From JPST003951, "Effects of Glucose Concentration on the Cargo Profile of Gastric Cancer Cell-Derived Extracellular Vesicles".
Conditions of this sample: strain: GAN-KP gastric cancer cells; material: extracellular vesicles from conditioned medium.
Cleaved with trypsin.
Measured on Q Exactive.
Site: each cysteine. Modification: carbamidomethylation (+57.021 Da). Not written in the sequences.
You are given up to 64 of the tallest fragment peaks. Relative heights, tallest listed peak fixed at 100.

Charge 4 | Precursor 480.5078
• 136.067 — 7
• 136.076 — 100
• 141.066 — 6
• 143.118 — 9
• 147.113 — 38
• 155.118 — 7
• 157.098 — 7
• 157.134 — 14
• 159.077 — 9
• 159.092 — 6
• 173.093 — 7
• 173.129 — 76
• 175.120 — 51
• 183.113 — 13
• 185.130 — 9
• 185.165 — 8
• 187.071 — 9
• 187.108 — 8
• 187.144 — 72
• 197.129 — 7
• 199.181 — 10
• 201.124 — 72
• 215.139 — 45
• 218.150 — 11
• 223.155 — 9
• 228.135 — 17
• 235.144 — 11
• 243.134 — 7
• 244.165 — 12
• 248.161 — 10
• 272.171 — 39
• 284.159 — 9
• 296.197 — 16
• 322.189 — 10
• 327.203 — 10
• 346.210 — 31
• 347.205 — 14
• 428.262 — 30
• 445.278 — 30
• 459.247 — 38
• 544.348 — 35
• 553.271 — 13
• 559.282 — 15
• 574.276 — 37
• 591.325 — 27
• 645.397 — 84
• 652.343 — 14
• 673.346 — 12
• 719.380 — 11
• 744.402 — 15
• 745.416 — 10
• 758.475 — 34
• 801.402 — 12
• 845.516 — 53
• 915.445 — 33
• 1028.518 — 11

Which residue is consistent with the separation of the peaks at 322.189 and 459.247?
The spacing of 137.058 matches histidine (H), whose residue mass is 137.059.

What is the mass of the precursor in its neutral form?
The value is 1918.002 Da, the product of (m/z − 1.00728) and 4.

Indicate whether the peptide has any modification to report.
Nope.

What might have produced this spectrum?
1) IQHHIYVLNQVDHFR, probability 0.99

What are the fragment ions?
175.120 is y1; 322.189 is y2; 459.247 is y3; 574.276 is y4; 673.346 is y5; 801.402 is y6; 915.445 is y7; 327.203 is internal-VLN; 136.076 is imm. Y

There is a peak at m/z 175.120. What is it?
The peak at m/z 175.120 comes from y1, that is, the last residue (R), charge 1+.

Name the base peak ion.
m/z 136.076 is assigned as imm. Y, that is, the immonium ion of tyrosine.